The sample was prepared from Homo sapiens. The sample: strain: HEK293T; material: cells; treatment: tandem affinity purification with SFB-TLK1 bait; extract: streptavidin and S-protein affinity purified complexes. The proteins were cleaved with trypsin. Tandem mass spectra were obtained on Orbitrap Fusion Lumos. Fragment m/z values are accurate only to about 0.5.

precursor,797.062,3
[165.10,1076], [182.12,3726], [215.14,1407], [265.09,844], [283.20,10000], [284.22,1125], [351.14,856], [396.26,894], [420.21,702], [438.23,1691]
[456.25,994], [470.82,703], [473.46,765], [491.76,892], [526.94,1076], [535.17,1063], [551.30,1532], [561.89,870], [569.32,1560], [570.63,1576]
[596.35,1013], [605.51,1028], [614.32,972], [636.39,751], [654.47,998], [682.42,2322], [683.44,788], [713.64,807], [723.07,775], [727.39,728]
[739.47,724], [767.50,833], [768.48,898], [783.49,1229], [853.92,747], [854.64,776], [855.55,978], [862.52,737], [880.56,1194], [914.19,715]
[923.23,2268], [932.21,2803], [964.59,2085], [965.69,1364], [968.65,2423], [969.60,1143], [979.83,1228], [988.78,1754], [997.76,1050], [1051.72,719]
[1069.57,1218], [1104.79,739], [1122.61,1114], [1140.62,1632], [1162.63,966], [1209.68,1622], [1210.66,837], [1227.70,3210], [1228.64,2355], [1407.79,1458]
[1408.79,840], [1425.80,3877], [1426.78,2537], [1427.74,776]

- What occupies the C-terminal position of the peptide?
  Tyrosine, written Y.

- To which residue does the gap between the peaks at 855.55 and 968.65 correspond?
  The gap amounts to 113.10; the matching residue is leucine or isoleucine (L/I) at residue mass 113.08.

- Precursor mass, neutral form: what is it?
  2388.164 Da, the result of (m/z minus 1.00728) times 3.

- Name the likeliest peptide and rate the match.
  {"SSGNLHMAGLTASPTPPSSSIITY": "very high, 99%"}

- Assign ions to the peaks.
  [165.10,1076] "?", [182.12,3726] "y1", [215.14,1407] "?", [265.09,844] "y2-H2O", [283.20,10000] "y2", [284.22,1125] "?", [351.14,856] "?", [396.26,894] "y3", [420.21,702] "?", [438.23,1691] "?"
[456.25,994] "?", [470.82,703] "?", [473.46,765] "?", [491.76,892] "?", [526.94,1076] "?", [535.17,1063] "?", [551.30,1532] "?", [561.89,870] "b12-H2O++", [569.32,1560] "?", [570.63,1576] "?"
[596.35,1013] "b6 or y5", [605.51,1028] "b13-H2O++", [614.32,972] "b13++", [636.39,751] "?", [654.47,998] "?", [682.42,2322] "?", [683.44,788] "y6", [713.64,807] "b15++", [723.07,775] "?", [727.39,728] "b7"
[739.47,724] "?", [767.50,833] "?", [768.48,898] "?", [783.49,1229] "?", [853.92,747] "b18++", [854.64,776] "?", [855.55,978] "b9", [862.52,737] "?", [880.56,1194] "?", [914.19,715] "?"
[923.23,2268] "?", [932.21,2803] "b20-H2O++", [964.59,2085] "y9", [965.69,1364] "y9 13C", [968.65,2423] "b10", [969.60,1143] "b10 13C", [979.83,1228] "?", [988.78,1754] "b21-H2O++", [997.76,1050] "b21++", [1051.72,719] "b11-H2O"
[1069.57,1218] "b11", [1104.79,739] "b23++", [1122.61,1114] "b12-H2O", [1140.62,1632] "b12", [1162.63,966] "y11", [1209.68,1622] "b13-H2O", [1210.66,837] "b13-H2O 13C", [1227.70,3210] "b13", [1228.64,2355] "b13 13C", [1407.79,1458] "b15-H2O"
[1408.79,840] "b15-H2O 13C", [1425.80,3877] "b15", [1426.78,2537] "b15 13C", [1427.74,776] "?"

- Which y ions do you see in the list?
  y1, y2, y3, y6, y9 and y11.

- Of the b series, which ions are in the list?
  b7, b9, b10, b11, b12, b13, b15, b18, b21 and b23.

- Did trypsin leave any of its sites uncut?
  No missed cleavages.

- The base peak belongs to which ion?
  It is y2 at m/z 283.20: the last 2 residues (TY), charge 1+.